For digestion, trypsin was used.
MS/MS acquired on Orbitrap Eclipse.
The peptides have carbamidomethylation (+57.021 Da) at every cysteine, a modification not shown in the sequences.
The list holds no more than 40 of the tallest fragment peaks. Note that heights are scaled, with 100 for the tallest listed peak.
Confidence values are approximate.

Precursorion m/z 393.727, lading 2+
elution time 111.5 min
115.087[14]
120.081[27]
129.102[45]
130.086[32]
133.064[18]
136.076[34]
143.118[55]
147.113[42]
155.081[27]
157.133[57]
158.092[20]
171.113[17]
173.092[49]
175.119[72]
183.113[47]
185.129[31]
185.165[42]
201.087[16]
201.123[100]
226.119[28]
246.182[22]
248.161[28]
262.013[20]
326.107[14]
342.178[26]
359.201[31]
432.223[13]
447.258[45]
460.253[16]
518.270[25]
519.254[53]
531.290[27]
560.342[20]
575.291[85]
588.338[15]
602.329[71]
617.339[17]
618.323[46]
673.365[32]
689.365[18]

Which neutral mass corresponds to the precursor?
The m/z less the proton mass (1.00728), all multiplied by 2, is 785.439 Da.

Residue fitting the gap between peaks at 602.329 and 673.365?
The two peaks differ by 71.036; this matches alanine (A), residue mass 71.037.

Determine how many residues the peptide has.
Residues: 8.

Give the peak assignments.
175.119 (y(1)), 359.201 (y(3)), 460.253 (y(4)), 531.290 (y(5)), 602.329 (y(6)), 673.365 (y(7)), 185.129 (b(2)), 158.092 (y(1)-NH3), 342.178 (y(3)-NH3), 157.133 (a(2))

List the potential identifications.
LAAATPSR (confidence 99%)

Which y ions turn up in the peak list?
y1, y3, y4, y5, y6 and y7.

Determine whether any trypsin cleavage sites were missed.
None.

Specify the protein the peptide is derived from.
Probable sugar transferase (Rv1516c, P71795), residues 312 to 319.

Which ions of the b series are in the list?
b2.